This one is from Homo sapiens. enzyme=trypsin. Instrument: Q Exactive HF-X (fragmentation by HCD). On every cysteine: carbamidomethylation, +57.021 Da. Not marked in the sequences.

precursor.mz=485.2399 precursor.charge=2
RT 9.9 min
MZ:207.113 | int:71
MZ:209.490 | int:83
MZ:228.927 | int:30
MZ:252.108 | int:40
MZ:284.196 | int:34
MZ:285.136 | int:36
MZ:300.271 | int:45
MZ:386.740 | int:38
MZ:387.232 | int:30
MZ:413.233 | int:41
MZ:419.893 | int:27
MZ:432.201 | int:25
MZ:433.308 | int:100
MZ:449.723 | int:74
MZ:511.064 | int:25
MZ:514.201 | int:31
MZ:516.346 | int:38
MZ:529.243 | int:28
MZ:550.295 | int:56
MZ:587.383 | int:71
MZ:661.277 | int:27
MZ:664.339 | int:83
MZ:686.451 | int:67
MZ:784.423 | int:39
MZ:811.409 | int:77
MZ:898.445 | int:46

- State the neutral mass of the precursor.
  It is 968.465 Da, since (m/z − 1.00728) × 2 gives that value.

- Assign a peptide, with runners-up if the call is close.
  ASFNHFDK[Label:2H(4)]
Estimated probability: 0.99

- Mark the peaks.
  y3 at 413.233, y4 at 550.295, y5 at 664.339, y6 at 811.409, y7 at 898.445, y7^2 at 449.723

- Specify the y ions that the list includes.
  y3, y4, y5, y6 and y7.

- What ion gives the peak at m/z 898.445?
  m/z 898.445 is identified as y7, representing the last 7 residues (SFNHFDK), charge 1+.

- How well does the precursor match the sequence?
  The theoretical value, m/z 485.2400, yields a relative error of -0.1 ppm.